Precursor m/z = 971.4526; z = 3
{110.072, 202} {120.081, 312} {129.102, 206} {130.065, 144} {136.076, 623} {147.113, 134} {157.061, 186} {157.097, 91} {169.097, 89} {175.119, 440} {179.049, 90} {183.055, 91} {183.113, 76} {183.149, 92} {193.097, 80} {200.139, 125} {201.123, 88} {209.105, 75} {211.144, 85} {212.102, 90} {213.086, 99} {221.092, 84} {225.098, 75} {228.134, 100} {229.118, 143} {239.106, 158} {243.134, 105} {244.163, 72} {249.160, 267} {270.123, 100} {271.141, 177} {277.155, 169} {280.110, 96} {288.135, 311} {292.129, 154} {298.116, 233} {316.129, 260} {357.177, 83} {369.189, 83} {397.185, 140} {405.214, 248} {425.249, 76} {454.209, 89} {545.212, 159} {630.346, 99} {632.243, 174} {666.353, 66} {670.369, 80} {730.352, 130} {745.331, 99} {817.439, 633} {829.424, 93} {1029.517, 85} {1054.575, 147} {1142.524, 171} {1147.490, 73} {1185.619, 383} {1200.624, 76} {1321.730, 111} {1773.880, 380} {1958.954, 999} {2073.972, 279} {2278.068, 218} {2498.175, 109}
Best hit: EWVGYGFN(+0.98)GQPNYVDRPDFPMPAVR
Confidence: 85%
Other candidates: nothing close
Mods: deamidation on N8 | Elemental formula: C134H186N34O38S | Theoretical neutral mass: 2911.3388 Da | Error: -1.0 ppm | Intensity explained: 58% | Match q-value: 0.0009 | Species: Spodoptera frugiperda
Peak annotations:
175.119 y1+
670.369 y6+
817.439 y7+
1029.517 y9+
1185.619 y10+
1773.880 y15+
1958.954 y17+
2073.972 y18+
2278.068 y20+
2498.175 y22+
316.129 b2+
425.249 y4-NH3+
298.116 b2-H2O+
397.185 b3-H2O+
454.209 b4-H2O+
288.135 a2+
129.102 int(VG-CO)
157.097 int(VG)
169.097 int(PA)
193.097 int(GY-CO)
212.102 int(PN)
213.086 int(PD)
221.092 int(GY)
369.189 int(DRP)
120.081 immonium F
136.076 immonium Y

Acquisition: Organisms in this study: Spodoptera frugiperda and Trichoplusia ni. Conditions of this sample: strain: Sf21; material: cells; extract: tryptic peptides, high pH reversed-phase prefractionated; method: MaxQuant Andromeda peak list, HCD FTMS. Digested with trypsin. Charge deconvolution was applied to those fragments whose charge was readable.